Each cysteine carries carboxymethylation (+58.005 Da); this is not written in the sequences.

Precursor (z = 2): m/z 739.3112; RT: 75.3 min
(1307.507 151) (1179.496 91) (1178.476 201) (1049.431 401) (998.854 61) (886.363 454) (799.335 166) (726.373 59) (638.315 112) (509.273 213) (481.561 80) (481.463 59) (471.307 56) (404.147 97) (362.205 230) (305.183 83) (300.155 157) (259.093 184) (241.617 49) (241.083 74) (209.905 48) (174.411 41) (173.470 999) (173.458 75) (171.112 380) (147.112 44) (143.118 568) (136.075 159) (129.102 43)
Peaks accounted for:
  147.11 y1 +K
  305.18 y3 +SA
  362.21 y4 +G
  509.27 y5 +F
  638.32 y6 +E
  799.34 y7 +C
  886.36 y8 +S
  1049.43 y9 +Y
  1178.48 y10 +E
  1307.51 y11 +E
  171.11 b2 +AV
  300.16 b3 +E
  129.10 y1-H2O
  143.12 a2
  241.08 EE-H2O internal
  259.09 EE internal
  136.08 imm Y
First choice: AVEEYSCEFGSAK
Match probability: 0.99
PTMs: only the fixed ones | Formula: C63H92N14O25S | Precursor mass error: -0.0 ppm | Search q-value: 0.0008 | From protein: Isoform B of Solute carrier family 25 member 3 (SLC25A3, Q00325-2) | Location: 50-62 | Precursor neutral mass: 1476.608 Da | Order not shown by the fragments: A1-V2, S11-A12

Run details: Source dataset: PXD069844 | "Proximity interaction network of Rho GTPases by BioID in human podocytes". organism=Homo sapiens. Recorded for this sample: material: immortalized podocytes, streptavidin pulldown. Digestion enzyme: trypsin. Source instrument: Orbitrap Fusion.